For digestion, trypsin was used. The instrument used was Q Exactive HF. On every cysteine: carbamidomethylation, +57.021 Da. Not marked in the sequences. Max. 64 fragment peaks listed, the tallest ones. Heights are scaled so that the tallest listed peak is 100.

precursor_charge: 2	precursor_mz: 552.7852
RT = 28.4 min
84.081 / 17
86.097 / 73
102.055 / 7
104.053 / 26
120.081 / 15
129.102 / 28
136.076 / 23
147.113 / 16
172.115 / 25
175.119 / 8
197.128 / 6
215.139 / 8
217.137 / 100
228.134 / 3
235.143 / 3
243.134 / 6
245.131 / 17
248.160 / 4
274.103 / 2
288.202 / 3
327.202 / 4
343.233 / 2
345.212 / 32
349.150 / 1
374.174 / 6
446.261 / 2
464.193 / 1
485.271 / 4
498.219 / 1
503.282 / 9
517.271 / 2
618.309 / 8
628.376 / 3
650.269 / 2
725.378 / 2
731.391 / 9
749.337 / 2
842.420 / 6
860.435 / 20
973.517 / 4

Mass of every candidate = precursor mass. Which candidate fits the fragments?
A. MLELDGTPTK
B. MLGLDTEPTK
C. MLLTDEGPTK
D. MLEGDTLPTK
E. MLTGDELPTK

Chosen: A (MLELDGTPTK). Totals of matched b and y ions: 11 for A, 6 for B, 7 for C, 8 for D and 6 for E.

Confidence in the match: 99%
Matched peaks:
84.081	imm(K-NH3)
86.097	imm(L/I)
102.055	imm(E)
104.053	imm(M)
129.102	y1-H2O
147.113	y1
215.139	int LE-CO
217.137	a2
243.134	int LE
245.131	b2
248.160	y2
274.103	int DGT
327.202	y3-H2O
345.212	y3
374.174	b3
446.261	y4
485.271	y5-H2O
503.282	y5
618.309	y6
731.391	y7
842.420	y8-H2O
860.435	y8
973.517	y9